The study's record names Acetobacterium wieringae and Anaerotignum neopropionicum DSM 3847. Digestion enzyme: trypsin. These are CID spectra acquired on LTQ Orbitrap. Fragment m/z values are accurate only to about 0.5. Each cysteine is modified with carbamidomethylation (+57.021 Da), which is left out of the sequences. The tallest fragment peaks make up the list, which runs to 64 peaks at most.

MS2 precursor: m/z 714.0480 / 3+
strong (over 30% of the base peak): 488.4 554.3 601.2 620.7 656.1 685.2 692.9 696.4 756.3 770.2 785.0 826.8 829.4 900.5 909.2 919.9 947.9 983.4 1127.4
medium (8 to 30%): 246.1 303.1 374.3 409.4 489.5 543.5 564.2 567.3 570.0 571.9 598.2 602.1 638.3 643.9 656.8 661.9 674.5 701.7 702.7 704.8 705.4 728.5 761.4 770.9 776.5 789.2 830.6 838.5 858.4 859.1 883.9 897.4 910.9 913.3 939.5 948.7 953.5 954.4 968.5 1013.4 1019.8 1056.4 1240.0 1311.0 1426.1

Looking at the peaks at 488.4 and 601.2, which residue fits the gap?
The interval measures 112.8 and matches leucine or isoleucine (L/I), residue mass 113.1.

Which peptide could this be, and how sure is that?
[-17.0265]-QVLTM[+15.9949]LAENGALADLLNAGAR
Conf.: very likely
Lower-ranked matches: none in contention

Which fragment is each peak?
- 246.1: y2 +AR
- 303.1: y3 +G
- 374.3: y4 +A
- 488.4: y5 +N
- 601.2: y6 +L
- 829.4: y8 +DL
- 900.5: y9 +A
- 1013.4: y10 +L
- 692.9: y14^2
- 785.0: y16^2 +LA
- 858.4: y17^2 +M[+15.9949]
- 909.2: y18^2 +T
- 685.2: b6
- 756.3: b7 +A
- 1056.4: b10 +ENG
- 1127.4: b11 +A
- 564.2: b11^2
- 620.7: b12^2 +L
- 656.1: b13^2 +A
- 770.2: b15^2 +DL
- 826.8: b16^2 +L
- 883.9: b17^2 +N
- 919.9: b18^2 +A
- 947.9: b19^2 +G
- 983.4: b20^2 +A
- 696.4: y7-H2O
- 554.3: b5-H2O
- 704.8: b14-H2O^2
- 761.4: b15-H2O^2
- 728.5: y15^2 or a7
- 489.5: y5 iso1
- 602.1: y6 iso1
- 830.6: y8 iso1

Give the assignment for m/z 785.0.
Peak m/z 785.0 -> y16^2: the last 16 residues (LAENGALADLLNAGAR), charge 2+.

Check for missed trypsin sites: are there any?
It has none.

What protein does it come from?
Aconitate hydratase (LNN31_01775, A0ABY6HFN5, Acetobacterium wieringae), residues 331 to 351 (shared; other genes: 2).

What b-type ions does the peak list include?
b6, b7, b10, b11, b12, b13, b15, b16, b17, b18, b19 and b20.